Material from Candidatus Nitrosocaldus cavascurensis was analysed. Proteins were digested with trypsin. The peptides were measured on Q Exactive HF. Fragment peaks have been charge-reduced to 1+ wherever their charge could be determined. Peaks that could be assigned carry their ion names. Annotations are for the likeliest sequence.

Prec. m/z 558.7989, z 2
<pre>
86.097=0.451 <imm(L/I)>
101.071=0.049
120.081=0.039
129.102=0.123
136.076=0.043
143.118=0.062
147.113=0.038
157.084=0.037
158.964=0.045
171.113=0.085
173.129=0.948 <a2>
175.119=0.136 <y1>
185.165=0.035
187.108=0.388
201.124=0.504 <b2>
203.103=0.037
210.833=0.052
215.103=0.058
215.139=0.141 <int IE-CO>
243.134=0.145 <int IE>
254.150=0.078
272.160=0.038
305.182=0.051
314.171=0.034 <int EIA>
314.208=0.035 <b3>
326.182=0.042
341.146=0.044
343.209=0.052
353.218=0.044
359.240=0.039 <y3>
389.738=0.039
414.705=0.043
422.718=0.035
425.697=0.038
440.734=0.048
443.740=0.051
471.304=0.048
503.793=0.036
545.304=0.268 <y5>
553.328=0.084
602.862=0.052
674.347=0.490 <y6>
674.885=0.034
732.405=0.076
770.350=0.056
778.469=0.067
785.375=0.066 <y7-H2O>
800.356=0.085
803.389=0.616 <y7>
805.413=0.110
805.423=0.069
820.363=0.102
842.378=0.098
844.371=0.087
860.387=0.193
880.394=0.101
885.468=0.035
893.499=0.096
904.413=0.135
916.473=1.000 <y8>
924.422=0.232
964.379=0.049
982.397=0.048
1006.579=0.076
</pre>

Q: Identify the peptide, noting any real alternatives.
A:
1. TVIEEGEIAR, high, 99%